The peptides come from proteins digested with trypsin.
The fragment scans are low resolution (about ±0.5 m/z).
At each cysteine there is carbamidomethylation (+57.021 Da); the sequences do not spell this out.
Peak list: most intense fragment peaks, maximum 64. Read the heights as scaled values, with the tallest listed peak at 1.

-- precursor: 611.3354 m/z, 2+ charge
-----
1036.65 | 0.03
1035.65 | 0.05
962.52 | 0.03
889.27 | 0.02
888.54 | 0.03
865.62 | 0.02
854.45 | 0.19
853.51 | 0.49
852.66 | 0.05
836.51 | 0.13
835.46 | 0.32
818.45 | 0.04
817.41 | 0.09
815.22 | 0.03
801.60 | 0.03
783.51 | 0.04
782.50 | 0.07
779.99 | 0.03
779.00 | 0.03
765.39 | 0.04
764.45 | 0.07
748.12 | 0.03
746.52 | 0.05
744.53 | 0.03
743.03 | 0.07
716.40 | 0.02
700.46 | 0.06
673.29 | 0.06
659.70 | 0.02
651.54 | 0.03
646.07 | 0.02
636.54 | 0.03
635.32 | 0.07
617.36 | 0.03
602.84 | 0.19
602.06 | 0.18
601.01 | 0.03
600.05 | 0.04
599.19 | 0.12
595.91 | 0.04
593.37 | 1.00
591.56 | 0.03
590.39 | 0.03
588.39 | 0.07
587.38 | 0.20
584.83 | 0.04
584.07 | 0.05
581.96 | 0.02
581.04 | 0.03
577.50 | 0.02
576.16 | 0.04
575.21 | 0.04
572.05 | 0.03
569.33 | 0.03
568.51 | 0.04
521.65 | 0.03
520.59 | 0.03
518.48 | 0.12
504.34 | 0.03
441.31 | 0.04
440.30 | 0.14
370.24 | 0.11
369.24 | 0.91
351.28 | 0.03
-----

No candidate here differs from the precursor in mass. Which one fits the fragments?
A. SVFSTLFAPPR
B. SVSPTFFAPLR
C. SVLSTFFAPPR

SVFSTLFAPPR, listed as A.

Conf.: confident
Ions assigned: y3 (369.24); y3 13C (370.24); y4 (440.30); y4 13C (441.31); b5-H2O (504.34); y9^2 (518.48); y5 (587.38); y5 13C (588.39); b6-H2O (617.36); b6 (635.32); y6 (700.46); b7-H2O (764.45); b7-H2O 13C (765.39); b7 (782.50); y7 (801.60); b8-H2O (835.46); b8-H2O 13C (836.51); b8 (853.51); b8 13C (854.45); y8 (888.54); y9 (1035.65); y9 13C (1036.65)